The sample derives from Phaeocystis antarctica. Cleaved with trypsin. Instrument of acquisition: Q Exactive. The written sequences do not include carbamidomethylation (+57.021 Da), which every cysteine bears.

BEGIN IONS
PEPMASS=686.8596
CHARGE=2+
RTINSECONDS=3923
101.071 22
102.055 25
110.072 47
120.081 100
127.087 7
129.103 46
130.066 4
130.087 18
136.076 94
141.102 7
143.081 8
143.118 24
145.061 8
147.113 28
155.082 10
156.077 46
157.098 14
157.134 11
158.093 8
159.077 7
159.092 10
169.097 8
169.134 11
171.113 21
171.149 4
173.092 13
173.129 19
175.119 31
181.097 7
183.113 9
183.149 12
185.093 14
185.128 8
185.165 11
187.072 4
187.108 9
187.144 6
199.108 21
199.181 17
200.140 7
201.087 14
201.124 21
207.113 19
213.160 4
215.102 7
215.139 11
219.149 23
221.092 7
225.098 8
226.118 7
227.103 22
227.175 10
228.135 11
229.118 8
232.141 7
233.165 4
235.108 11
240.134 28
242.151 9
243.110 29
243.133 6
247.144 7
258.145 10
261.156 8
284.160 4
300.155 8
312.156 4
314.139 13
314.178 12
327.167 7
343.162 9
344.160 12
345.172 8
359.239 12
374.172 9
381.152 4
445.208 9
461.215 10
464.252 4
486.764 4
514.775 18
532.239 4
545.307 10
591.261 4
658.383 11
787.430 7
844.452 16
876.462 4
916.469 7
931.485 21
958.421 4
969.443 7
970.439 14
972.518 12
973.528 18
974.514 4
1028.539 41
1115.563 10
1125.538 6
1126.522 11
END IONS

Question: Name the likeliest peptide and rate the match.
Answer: GSLSPSGELADALR, 0.99

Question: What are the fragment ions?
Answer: 102.06 = E immonium | 145.06 = b2 | 158.09 = y1-NH3 | 175.12 = y1 | 240.13 = b3-H2O | 258.15 = b3 | 327.17 = b4-H2O | 359.24 = y3 | 514.78 = y10++ | 545.31 = y5 | 658.38 = y6 | 787.43 = y7 | 844.45 = y8 | 931.49 = y9 | 1028.54 = y10 | 1115.56 = y11

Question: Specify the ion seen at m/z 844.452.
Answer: Peak at m/z 844.452, assigned y8: the last 8 residues (GELADALR), charge 1+.

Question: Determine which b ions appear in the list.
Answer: b2 and b3.

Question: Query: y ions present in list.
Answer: y1, y3, y5, y6, y7, y8, y9, y10 and y11.

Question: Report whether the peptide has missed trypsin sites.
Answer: Zero.